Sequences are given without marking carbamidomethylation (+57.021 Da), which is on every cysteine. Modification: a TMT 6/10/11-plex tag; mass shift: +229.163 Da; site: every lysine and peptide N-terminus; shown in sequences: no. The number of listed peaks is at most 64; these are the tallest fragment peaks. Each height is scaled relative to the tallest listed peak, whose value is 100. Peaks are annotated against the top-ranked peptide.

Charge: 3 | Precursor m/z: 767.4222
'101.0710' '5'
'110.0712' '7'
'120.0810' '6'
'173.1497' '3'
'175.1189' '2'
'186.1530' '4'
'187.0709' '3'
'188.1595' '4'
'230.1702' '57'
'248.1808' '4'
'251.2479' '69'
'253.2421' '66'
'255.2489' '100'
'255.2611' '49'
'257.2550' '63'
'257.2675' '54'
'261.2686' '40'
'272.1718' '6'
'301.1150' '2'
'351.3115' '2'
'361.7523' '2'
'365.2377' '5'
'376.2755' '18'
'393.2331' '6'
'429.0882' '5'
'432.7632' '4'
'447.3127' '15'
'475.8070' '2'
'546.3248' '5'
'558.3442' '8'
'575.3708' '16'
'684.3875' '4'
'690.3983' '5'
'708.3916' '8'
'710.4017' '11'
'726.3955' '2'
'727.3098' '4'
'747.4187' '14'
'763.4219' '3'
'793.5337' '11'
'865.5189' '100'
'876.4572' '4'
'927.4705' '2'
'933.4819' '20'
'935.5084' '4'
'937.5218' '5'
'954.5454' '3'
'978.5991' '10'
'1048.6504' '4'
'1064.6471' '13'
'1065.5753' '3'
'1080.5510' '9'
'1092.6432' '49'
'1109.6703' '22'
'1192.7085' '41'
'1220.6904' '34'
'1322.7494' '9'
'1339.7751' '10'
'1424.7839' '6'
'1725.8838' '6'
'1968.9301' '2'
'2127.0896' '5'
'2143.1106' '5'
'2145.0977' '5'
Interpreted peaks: 101.0710: immonium Q, 120.0810: immonium F, 230.1702: cleaved tag, 301.1150: int. GDQ, 365.2377: a1, 376.2755: y1, 393.2331: b1, 447.3127: y2, 558.3442: y3-NH3, 575.3708: y3, 684.3875: b7++, 690.3983: y4, 747.4187: y5, 865.5189: b3, 876.4572: y6, 927.4705: b12++, 933.4819: y7, 978.5991: b4, 1064.6471: a5, 1080.5510: y8, 1092.6432: b5, 1424.7839: b8, 1725.8838: b11
Leading candidate: YKDINQFGEGDQAK - almost certain, 99%
Elemental formula: C94[13C]12H165N22[15N]3O31 | Mass error: +1.3 ppm | Explained intensity: 36% | Bond coverage: 12 of 13 | From protein: Vigilin (A0A3Q2GMX5) | Position in protein: 90-103 | Species: Cyprinodon variegatus | Neutral mass: 2299.245 Da | Order taken from the database: K2-D3

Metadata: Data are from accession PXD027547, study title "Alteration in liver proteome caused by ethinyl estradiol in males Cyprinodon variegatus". The biological material was derived from Cyprinodon variegatus. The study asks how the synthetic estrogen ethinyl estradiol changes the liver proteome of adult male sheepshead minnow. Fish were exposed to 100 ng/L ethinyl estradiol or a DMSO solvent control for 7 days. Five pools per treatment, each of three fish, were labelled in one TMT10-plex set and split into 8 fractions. Sample details: run type: fraction series; material: liver; sex: male; TMT mix: 5 ethinyl estradiol 100 ng/L pools and 5 solvent control (DMSO) pools; time: 7 days exposure. The protease used was trypsin. The peptides were measured on LTQ Orbitrap Elite.